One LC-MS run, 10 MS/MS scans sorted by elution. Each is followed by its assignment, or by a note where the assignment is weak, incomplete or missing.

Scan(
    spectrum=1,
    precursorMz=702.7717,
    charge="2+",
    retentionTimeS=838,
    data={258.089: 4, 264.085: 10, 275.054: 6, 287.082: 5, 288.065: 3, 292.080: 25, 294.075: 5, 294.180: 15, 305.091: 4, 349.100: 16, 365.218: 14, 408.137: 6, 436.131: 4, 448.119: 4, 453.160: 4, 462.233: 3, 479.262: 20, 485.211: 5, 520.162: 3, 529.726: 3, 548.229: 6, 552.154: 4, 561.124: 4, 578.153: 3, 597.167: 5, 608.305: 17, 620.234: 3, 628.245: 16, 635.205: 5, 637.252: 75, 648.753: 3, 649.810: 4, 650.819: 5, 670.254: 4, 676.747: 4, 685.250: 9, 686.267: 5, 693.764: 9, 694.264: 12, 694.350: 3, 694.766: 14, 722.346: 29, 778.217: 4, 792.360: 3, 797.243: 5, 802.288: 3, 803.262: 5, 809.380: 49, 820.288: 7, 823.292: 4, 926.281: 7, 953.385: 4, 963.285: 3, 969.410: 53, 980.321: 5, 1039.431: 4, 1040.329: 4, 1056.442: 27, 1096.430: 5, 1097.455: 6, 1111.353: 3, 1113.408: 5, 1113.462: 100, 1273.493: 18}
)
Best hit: MC[Carbamidomethyl]GSC[Carbamidomethyl]SNENAFK
Estimated confidence: high, 99%
Molecular formula: C54H85N17O21S3; Calculated monoisotopic mass: 1403.5268 Da; Matched intensity: 81%; Residues the ladder does not order: F11-K12
Fragment matches:
y(2) 294.180
y(3) 365.218
y(4) 479.262
y(5) 608.305
y(6) 722.346
y(7) 809.380
y(8) 969.410
y(8)++ 485.211
y(9) 1056.442
y(10) 1113.462
y(11) 1273.493
y(11)++ 637.252
b(2) 292.080
b(3) 349.100
b(4) 436.131
b(7) 797.243
b(8) 926.281
b(9) 1040.329
b(10) 1111.353
y(4)-NH3 462.233
y(7)-NH3 792.360
y(10)-NH3 1096.430
y(10)-H2O++ 548.229
y(11)-H2O++ 628.245
b(5)-H2O 578.153
a(2) 264.085
a(4) 408.137
prec-H2O++ 693.764
prec-NH3++ 694.264
int. C[Carbamidomethyl]GS-H2O 287.082
int. C[Carbamidomethyl]GS 305.091
prec-NH3++ 13C 694.766

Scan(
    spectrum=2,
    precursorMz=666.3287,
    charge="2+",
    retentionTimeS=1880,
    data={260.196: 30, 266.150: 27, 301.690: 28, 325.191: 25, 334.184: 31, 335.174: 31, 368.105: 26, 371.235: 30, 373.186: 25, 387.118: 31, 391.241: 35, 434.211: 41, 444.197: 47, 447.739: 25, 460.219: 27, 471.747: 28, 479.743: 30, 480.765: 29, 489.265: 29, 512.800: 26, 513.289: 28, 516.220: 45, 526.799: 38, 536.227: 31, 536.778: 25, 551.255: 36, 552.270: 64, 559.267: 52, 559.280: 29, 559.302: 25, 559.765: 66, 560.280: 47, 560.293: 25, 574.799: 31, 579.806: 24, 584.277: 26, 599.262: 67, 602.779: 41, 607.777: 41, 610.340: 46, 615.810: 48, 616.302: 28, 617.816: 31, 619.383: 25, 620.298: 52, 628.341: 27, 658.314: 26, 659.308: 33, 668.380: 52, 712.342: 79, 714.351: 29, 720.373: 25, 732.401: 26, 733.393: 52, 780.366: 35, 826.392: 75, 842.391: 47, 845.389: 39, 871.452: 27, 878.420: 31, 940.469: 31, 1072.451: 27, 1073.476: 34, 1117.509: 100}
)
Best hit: TIC[Carbamidomethyl]SHINN[Deamidated]MIK
Estimated confidence: fairly high, 85%
Alternative assignments: TIC[Carbamidomethyl]SHIN[Deamidated]NMIK, very low, 10%
Molecular formula: C55H94N16O18S2; Calculated monoisotopic mass: 1330.6373 Da; Matched intensity: 33%; Residues the ladder does not order: C3-H5, I10-K11
Fragment matches under the best match:
y(2) 260.196
y(3) 391.241
y(5) 620.298
y(6) 733.393
y(9) 1117.509
y(9)++ 559.267
y(10)++ 615.810
b(5) 599.262
b(6) 712.342
b(7) 826.392
b(9) 1072.451
y(8)-NH3 940.469
b(4)-H2O 444.197
b(10)-H2O++ 584.277
y(9)++ 13C 559.765

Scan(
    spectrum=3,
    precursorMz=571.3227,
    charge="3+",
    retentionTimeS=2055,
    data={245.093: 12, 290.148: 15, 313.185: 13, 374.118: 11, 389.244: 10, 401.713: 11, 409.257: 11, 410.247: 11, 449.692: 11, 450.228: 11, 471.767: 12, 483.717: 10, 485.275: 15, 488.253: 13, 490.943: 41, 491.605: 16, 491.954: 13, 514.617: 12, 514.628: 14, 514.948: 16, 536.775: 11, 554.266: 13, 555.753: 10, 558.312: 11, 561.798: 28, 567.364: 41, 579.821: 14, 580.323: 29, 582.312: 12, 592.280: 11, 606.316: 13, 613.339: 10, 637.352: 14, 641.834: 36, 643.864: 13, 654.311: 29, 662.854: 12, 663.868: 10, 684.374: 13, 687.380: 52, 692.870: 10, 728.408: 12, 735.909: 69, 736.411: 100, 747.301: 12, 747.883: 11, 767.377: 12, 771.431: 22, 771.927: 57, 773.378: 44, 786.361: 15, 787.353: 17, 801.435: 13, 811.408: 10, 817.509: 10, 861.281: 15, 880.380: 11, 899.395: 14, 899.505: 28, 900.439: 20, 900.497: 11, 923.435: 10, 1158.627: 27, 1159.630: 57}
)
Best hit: GLAPSKPEDLHHLIK[Carbamidomethyl]
Estimated confidence: low, 45%
Alternative assignments: GLAPSKPEDLHH[Carbamidomethyl]LIK, very low, 20%
Fragment matches under the best match:
y(4) 567.364
y(6) 817.509
y(6)++ 409.257
y(9) 1158.627
y(9)++ 579.821
y(10)++ 643.864
y(11)++ 687.380
y(12)++ 735.909
y(12)+++ 490.943
y(13)++ 771.431
b(12)++ 641.834
int. PSKPED 654.311
y(12)++ 13C 736.411

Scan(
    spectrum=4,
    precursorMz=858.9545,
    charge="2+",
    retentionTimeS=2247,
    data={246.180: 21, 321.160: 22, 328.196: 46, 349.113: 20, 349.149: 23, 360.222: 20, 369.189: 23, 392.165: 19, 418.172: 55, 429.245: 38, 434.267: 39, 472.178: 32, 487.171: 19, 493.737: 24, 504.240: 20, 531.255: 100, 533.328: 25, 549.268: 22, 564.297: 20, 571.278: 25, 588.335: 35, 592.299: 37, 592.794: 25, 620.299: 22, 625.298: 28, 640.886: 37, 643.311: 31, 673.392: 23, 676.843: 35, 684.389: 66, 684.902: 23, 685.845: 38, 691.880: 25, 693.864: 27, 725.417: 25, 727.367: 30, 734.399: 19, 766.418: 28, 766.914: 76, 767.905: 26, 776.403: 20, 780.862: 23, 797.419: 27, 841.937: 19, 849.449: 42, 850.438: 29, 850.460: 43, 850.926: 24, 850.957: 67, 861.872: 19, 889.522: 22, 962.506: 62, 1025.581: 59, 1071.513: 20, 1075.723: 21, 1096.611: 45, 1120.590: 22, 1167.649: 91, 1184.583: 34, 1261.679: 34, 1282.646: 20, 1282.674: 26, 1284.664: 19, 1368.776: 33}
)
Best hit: NAYSIAAHQS[Formyl]LVSTVK
Estimated confidence: medium, 75%
Alternative assignments: NAYSIAAHQSLVSTVK[Formyl], very low, 10%
Fragment matches under the best match:
y(2) 246.180
y(4) 434.267
y(5) 533.328
y(8) 889.522
y(13) 1368.776
y(14)++ 766.418
b(3) 349.149
b(5) 549.268
b(6) 620.299
b(10) 1071.513
b(11) 1184.583
b(11)++ 592.794
b(13)++ 685.845
b(4)-H2O 418.172
b(5)-H2O 531.255
b(13)-H2O++ 676.843
b(14)-H2O++ 727.367
a(3) 321.160
prec-NH3++ 850.438

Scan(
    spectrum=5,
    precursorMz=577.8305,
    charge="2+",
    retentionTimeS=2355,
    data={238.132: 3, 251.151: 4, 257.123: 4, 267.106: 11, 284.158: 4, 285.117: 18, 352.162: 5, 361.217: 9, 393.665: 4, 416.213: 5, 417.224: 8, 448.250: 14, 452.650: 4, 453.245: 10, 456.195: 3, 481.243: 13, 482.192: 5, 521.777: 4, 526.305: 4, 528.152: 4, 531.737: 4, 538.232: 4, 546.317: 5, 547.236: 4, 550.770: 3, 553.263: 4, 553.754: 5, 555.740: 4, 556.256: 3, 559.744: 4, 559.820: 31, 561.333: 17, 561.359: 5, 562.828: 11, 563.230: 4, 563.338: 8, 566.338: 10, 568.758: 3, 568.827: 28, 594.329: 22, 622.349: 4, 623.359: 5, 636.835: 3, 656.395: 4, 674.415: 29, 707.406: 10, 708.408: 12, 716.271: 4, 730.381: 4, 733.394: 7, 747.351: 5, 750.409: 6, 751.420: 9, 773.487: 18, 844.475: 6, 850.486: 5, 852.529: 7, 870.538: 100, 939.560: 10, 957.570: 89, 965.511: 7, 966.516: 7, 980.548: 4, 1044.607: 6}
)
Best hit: QS[Dehydrated]SPVLISVSR
Estimated confidence: low, 60%
Alternative assignments: QSS[Dehydrated]PVLISVSR, very low, 15%; S[Dehydrated]QSPVLISVSR, very low, 5%
Fragment matches under the best match:
y(3) 361.217
y(4) 448.250
y(5) 561.333
y(6) 674.415
y(7) 773.487
y(8) 870.538
y(9) 957.570
b(3) 285.117
b(5) 481.243
b(6) 594.329
b(7) 707.406
b(10) 980.548
y(8)-H2O 852.529
y(9)-H2O 939.560
b(3)-H2O 267.106
a(3) 257.123
a(5) 453.245
prec-H2O++ 568.827
int. SPV 284.158

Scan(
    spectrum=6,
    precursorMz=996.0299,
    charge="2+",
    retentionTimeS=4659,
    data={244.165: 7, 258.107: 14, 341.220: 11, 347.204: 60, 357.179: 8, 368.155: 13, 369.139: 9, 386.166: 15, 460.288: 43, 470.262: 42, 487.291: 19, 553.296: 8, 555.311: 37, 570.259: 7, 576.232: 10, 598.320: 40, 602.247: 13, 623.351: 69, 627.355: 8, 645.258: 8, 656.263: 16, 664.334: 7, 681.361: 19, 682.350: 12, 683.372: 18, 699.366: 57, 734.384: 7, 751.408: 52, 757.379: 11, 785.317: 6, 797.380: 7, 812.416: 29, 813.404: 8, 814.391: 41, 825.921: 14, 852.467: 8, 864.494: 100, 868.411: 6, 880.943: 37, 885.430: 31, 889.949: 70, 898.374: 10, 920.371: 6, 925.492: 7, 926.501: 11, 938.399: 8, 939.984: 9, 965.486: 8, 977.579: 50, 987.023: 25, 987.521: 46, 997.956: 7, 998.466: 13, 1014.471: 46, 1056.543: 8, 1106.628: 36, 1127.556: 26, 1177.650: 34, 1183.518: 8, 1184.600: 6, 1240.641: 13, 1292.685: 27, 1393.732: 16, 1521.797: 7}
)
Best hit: no reliable match

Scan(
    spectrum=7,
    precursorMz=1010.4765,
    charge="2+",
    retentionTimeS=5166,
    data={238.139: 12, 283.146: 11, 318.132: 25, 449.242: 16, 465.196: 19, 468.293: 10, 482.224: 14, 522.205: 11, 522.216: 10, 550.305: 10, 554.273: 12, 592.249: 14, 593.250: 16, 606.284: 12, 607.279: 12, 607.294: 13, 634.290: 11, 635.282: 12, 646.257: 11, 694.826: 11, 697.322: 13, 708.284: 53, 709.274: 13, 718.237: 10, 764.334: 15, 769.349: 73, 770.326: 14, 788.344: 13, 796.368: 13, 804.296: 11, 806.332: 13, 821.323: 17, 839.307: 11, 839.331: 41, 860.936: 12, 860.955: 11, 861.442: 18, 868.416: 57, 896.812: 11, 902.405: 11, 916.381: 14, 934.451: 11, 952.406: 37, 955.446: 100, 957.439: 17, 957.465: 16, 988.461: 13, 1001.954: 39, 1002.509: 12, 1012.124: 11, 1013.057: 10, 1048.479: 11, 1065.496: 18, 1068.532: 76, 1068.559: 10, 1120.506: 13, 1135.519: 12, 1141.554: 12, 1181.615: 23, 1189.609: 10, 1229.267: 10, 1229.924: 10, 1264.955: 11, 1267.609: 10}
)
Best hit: unassigned

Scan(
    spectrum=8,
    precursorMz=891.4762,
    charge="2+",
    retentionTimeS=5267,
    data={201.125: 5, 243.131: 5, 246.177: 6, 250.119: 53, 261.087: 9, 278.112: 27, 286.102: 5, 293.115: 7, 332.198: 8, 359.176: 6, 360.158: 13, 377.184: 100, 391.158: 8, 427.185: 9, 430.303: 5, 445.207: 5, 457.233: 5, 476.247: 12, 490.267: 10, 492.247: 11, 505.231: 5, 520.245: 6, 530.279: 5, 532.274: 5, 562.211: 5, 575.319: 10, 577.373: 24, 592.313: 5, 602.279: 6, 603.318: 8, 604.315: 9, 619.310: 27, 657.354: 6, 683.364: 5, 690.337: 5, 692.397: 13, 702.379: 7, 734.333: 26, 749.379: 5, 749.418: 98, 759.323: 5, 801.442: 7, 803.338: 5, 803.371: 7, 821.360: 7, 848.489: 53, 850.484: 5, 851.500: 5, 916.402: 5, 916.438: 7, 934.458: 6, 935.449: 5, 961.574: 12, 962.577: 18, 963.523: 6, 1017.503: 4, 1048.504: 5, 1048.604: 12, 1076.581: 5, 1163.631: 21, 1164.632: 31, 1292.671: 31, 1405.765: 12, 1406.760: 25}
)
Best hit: Q[Deamidated]YVLEDAIVGDFALVK with an M+1 precursor
Estimated confidence: medium, 75%
Fragment matches:
y(2) 246.177
y(4) 430.303
y(5) 577.373
y(6) 692.397
y(7) 749.418
y(8) 848.489
y(9) 961.574
b(2) 293.115
b(7)-NH3 803.338
b(8)-NH3 916.438
int. FAL 332.198
int. VLED 457.233
y(9) 13C 962.577

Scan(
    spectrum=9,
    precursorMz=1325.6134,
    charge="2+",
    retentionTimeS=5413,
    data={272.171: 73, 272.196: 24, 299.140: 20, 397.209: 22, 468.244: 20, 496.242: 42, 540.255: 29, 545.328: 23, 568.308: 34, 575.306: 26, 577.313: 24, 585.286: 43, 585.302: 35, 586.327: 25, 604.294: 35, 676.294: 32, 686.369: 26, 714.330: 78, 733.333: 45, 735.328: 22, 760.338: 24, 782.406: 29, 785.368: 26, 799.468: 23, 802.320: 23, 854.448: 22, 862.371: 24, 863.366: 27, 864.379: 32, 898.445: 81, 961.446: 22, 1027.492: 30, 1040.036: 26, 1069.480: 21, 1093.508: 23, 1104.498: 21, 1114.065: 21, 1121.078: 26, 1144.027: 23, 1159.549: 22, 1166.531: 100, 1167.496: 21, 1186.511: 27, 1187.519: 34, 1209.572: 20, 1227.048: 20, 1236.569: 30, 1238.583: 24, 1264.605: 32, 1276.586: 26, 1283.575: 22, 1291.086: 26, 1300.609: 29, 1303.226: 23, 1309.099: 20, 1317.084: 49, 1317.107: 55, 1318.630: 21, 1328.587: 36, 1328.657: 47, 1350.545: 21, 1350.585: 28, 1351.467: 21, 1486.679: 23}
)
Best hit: TPE[Methyl]ATAEALEC[Carbamidomethyl]LGGAGFVEESNMPR
Estimated confidence: medium, 75%
Alternative assignments: PTE[Methyl]ATAEALEC[Carbamidomethyl]LGGAGFVEESNMPR, very low, 5%
Fragment matches under the best match:
y(2) 272.171
y(5) 604.294
y(6) 733.333
y(7) 862.371
y(8) 961.446
y(11) 1236.569
b(6) 585.286
b(7) 714.330
b(8) 785.368
b(9) 898.445
b(10) 1027.492
b(11) 1187.519
b(12) 1300.609
b(5)-H2O 496.242
prec-NH3++ 1317.107

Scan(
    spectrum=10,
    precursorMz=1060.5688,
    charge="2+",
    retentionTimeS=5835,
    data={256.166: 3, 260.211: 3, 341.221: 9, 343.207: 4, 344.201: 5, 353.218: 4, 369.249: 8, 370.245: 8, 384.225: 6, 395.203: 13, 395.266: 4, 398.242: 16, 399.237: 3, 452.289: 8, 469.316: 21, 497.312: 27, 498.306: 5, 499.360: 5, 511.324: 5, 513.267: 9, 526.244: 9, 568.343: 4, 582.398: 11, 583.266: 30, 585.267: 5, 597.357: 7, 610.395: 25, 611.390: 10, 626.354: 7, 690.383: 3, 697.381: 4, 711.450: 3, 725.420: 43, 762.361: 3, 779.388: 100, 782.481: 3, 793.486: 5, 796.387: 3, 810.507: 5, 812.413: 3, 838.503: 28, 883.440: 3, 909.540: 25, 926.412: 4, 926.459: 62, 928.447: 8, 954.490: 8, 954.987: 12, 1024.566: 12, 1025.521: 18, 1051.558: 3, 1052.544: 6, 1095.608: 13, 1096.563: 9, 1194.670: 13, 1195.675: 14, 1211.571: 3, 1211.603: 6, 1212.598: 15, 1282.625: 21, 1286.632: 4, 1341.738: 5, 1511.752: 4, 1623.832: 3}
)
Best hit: VLQGVLDLAE[Methyl]AVFPTGTYGR
Estimated confidence: very low, 35%
Fragment matches:
y(3) 395.203
y(11) 1211.603
y(12) 1282.625
y(15) 1623.832
y(15)++ 812.413
y(18)++ 954.490
b(3) 341.221
b(4) 398.242
b(5) 497.312
b(6) 610.395
b(7) 725.420
b(8) 838.503
b(9) 909.540
a(4) 370.245
a(5) 469.316
a(6) 582.398
a(8) 810.507
prec-H2O++ 1051.558
y(18)++ 13C 954.987

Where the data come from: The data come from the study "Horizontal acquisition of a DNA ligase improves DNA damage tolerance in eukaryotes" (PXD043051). The sample under study is from Adineta vaga. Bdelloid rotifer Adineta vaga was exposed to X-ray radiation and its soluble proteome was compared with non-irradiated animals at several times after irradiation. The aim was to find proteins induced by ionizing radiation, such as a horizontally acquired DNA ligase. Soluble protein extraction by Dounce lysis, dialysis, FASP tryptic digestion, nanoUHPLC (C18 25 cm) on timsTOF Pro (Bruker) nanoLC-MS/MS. For digestion, trypsin was used. The instrument used was timsTOF Pro.